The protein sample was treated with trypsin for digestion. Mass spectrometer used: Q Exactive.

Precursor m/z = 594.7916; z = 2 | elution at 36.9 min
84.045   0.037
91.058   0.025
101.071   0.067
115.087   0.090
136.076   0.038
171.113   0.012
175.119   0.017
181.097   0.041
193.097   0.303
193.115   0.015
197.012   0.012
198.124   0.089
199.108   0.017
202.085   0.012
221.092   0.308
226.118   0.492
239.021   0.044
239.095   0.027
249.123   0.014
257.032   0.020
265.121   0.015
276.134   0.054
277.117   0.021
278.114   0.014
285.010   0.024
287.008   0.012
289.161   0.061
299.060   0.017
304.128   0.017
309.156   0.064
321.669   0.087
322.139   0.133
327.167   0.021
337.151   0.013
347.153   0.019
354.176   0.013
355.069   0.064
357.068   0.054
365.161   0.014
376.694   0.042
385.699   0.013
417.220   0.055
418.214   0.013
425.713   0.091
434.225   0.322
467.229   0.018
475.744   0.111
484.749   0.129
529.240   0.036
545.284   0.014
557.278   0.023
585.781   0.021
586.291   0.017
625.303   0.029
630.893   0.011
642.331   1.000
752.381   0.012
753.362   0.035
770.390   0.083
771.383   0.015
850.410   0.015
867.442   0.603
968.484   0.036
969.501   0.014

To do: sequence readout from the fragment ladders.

The neutral mass calculated from the precursor m/z 594.7916 and charge 2+ is 1187.569 Da.

With water plus a proton (19.018) as the starting point, the y ladder from the C-terminus reads:
y1 175.119: +156.101 = R
y(n) 289.161: +114.042 = maybe N, or G + G
y(n) 417.220: +128.059 = Q
y(n) 545.284: +128.064 = Q
y(n) 642.331: +97.047 = P
y(n) 770.390: +128.059 = Q
y(n) 867.442: +97.052 = P
y(n) 968.484: +101.042 = T
Remainder from the last y ion to MH+: 220.09 = maybe G + Y; order not shown

b ions read from the N-terminal end; the starting point is a proton (1.007):
b2 221.092: +220.085 = maybe G + Y; order not shown
b3 322.139: +101.047 = T

What the steps support is <gap 220.085>TPQPQQ<gap 114.042>R; they leave the rest open.

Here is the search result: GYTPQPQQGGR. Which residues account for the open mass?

220.085: GY, 220.085 by calculation
114.042: GG, 114.043 by calculation
Total: 1187.568 Da calculated, 1187.569 Da from the precursor.

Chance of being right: 0.99
Identified fragments:
y1 +R: 175.119
y3 +GG: 289.161
y4 +Q: 417.220
y5 +Q: 545.284
y6 +P: 642.331
y6^2+: 321.669
y7 +Q: 770.390
y7^2+: 385.699
y8 +P: 867.442
y8^2+: 434.225
y9 +T: 968.484
y9^2+: 484.749
b2 +GY: 221.092
b3 +T: 322.139
y6-NH3: 625.303
y7-NH3: 753.362
y8-NH3: 850.410
y8-NH3^2+: 425.713
y9-H2O^2+: 475.744
y10-H2O^2+: 557.278
b3-H2O: 304.128
b5-H2O: 529.240
a2: 193.097
precursor-H2O^2+: 585.781
int TP-CO: 171.113
int TP-H2O: 181.097
int PQ-CO: 198.124
int TP: 199.108
int PQ: 226.118
int TPQ-H2O: 309.156
int TPQ: 327.167
int QPQ: 354.176
imm. Q-NH3: 84.045
imm. Q: 101.071
imm. Y: 136.076